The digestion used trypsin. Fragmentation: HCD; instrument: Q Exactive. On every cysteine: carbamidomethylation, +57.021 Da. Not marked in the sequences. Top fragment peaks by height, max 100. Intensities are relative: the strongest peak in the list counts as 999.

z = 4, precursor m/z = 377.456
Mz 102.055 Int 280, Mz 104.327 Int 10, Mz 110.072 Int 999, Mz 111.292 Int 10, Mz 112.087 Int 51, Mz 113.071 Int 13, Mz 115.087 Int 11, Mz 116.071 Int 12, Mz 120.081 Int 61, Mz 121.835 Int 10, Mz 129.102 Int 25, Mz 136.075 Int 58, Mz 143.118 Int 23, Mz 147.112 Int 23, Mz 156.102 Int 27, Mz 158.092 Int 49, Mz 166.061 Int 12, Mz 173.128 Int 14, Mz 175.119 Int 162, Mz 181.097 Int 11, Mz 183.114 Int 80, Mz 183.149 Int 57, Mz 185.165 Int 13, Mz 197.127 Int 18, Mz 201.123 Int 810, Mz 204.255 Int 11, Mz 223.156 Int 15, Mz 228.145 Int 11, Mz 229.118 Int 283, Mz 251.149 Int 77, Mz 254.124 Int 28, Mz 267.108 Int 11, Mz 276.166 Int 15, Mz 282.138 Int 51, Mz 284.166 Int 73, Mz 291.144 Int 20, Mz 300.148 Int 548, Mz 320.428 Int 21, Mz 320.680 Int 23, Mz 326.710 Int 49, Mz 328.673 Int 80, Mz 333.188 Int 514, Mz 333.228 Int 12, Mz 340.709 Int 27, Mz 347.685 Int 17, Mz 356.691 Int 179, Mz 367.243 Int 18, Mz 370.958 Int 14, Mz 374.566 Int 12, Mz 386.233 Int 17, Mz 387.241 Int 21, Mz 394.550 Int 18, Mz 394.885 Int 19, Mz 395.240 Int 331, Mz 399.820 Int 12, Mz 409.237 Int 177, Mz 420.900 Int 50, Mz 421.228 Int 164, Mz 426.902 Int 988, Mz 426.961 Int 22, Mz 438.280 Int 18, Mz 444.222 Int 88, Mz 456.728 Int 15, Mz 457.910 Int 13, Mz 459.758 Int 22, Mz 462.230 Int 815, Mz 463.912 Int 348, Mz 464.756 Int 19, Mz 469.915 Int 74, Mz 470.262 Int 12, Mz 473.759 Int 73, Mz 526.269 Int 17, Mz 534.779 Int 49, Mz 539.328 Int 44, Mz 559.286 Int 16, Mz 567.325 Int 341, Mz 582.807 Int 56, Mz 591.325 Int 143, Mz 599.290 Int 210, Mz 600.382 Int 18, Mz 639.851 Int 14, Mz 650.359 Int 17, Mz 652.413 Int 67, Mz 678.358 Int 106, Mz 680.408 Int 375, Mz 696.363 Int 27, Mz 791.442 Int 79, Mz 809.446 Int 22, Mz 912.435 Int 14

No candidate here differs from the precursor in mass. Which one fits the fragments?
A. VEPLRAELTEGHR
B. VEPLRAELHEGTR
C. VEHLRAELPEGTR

B, which is VEPLRAELHEGTR. Matched b and y ion counts: 12 for A, 15 for B and 9 for C.

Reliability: 0.99
Peak annotations: 102.06 = imm(E) | 110.07 = imm(H) | 112.09 = imm(R-NH3) | 158.09 = y1-NH3 | 175.12 = y1 | 201.12 = a2 | 223.16 = internal LH-CO | 228.15 = internal RA | 229.12 = b2 | 251.15 = internal LH | 267.11 = internal HE | 276.17 = y2 | 291.14 = y5-H2O++ | 300.15 = y5++ | 320.43 = y11++++ | 320.68 = y11++++ 13C | 333.19 = y3 | 347.69 = y6-H2O++ | 356.69 = y6++ | 367.24 = internal PLR | 394.55 = y10+++ | 394.89 = y10+++ 13C | 426.90 = y11+++ | 438.28 = internal PLRA | 444.22 = y4-H2O | 456.73 = y8++ | 462.23 = y4 | 469.92 = y12+++ | 526.27 = y9-NH3++ | 534.78 = y9++ | 567.33 = internal PLRAE | 582.81 = y10-NH3++ | 591.33 = y10++ | 599.29 = y5 | 639.85 = y11++ | 680.41 = internal PLRAEL